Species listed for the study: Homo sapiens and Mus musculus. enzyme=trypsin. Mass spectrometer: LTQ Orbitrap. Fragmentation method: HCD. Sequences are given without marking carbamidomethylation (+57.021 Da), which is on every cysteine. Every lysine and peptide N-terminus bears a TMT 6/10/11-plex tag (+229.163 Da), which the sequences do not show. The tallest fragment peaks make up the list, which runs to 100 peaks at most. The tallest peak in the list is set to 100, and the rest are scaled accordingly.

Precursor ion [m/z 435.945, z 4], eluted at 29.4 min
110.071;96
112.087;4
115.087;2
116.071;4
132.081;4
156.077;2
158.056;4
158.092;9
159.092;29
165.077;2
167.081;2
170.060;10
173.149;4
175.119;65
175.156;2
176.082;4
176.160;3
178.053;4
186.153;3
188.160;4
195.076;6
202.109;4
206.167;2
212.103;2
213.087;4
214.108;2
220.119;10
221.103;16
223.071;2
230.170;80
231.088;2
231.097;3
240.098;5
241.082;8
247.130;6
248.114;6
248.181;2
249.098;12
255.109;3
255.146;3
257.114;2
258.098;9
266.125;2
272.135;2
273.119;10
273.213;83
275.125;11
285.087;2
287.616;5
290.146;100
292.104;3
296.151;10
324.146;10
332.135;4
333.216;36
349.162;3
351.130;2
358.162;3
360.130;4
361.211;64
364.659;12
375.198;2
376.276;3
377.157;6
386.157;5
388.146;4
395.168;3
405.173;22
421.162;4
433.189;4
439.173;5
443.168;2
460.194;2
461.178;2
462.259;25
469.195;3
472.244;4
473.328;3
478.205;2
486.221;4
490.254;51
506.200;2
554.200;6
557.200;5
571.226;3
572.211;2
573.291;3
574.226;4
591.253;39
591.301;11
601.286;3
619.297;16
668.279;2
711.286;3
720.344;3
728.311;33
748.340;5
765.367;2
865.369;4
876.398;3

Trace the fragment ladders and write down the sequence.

Precursor neutral mass is 1739.751 Da (m/z 435.945, charge state 4+).

y ions, from the C-terminus, starting at water plus a proton (19.018):
y1 175.119: +156.101 = R
y2 290.146: +115.027 = D
y3 405.173: +115.027 = D
y4 591.253: +186.080 = W
y5 728.311: +137.058 = H
y6 865.369: +137.058 = H
Remaining mass between the last y ion and MH+: 875.39 = a stretch that the mass alone does not identify

Here is the b series, read from the N-terminus and starting from a proton (1.007):
b1 361.211: +360.204 = M with the terminal +229.16
b2 490.254: +129.043 = E
b3 619.297: +129.043 = E
b4 748.340: +129.043 = E
b5 876.398: +128.058 = Q

Match: MEEEQHHWDDR, calculated mass 1739.752 Da.

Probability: 0.99
Explained peaks: Imm-H 110.07; Imm-R-17 112.09; y1-17 158.09; Imm-W 159.09; y1 175.12; intact tag 230.17; internal HH-28 247.13; internal QH 266.13; y2-18 272.14; y2-17 273.12; internal HH 275.13; y4-17^2 287.62; y2 290.15; internal HW-28 296.15; internal HW 324.15; a1 333.22; b1 361.21; y5^2 364.66; internal EQH-18 377.16; y3-17 388.15; internal EQH 395.17; y3 405.17; y6^2 433.19; internal HWD 439.17; a2 462.26; b2-18 472.24; b2 490.25; internal HWDD 554.20; y4-17 574.23; y4 591.25; a3 591.30; b3-18 601.29; b3 619.30; y5-17 711.29; a4 720.34; y5 728.31; b4 748.34; y6 865.37; b5 876.40